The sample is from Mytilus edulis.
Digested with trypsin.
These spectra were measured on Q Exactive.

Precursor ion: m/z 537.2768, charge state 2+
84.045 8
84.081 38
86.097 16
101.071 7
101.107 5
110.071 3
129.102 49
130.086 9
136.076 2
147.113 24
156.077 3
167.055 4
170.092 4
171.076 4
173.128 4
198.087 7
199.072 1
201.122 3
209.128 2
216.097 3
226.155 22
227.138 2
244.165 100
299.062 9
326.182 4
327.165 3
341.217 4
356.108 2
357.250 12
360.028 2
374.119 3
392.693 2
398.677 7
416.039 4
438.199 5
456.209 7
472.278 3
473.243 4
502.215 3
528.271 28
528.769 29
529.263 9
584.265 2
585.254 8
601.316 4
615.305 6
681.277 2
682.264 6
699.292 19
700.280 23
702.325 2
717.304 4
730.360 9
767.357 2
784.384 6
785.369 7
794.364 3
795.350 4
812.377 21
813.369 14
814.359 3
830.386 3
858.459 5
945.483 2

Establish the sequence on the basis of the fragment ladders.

The 2+ precursor ion, m/z 537.2768, has neutral mass 1072.539 Da.

With water plus a proton (19.018) as the starting point, the y ladder from the C-terminus reads:
y1 147.113: +128.095 = K
y2 244.165: +97.052 = P
y3 357.250: +113.085 = L/I
y4 472.278: +115.028 = D
y5 601.316: +129.038 = E
y6 730.360: +129.044 = E
y7 858.459: +128.099 = K
y8 945.483: +87.024 = S
MH+ exceeds the last y ion by 128.06, corresponding to Q

Here is the b series, read from the N-terminus and starting from a proton (1.007):
b2 216.097: +215.090 = a gap that fits N + T, or Q + S (order open)
b ion 717.304: +501.207 = an unread stretch
b ion 830.386: +113.082 = L/I
Step from the last b ion to MH+ less water: 225.15 = a gap that fits K + P (order open)

Sequence matched: QSKEEDIPK (theoretical mass 1072.540 Da). Telling L from I takes more than these masses.

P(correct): 0.99
Explained peaks: 84.05 is Imm-E-H2O, 84.08 is Imm-K-NH3, 86.10 is Imm-L/I, 101.07 is a1, 101.11 is Imm-K, 129.10 is y1-H2O, 130.09 is y1-NH3, 147.11 is y1, 198.09 is b2-H2O, 199.07 is b2-NH3, 216.10 is b2, 226.16 is y2-H2O, 227.14 is y2-NH3, 244.17 is y2, 326.18 is b3-H2O, 327.17 is b3-NH3, 356.11 is internal EED-H2O, 357.25 is y3, 374.12 is internal EED, 456.21 is b4-NH3, 472.28 is y4, 502.22 is internal KEED, 528.27 is precursor-H2O²⁺, 528.77 is precursor-NH3²⁺, 584.27 is b5-H2O, 585.25 is b5-NH3, 601.32 is y5, 699.29 is b6-H2O, 700.28 is b6-NH3, 717.30 is b6, 730.36 is y6, 812.38 is b7-H2O, 813.37 is b7-NH3, 830.39 is b7, 858.46 is y7, 945.48 is y8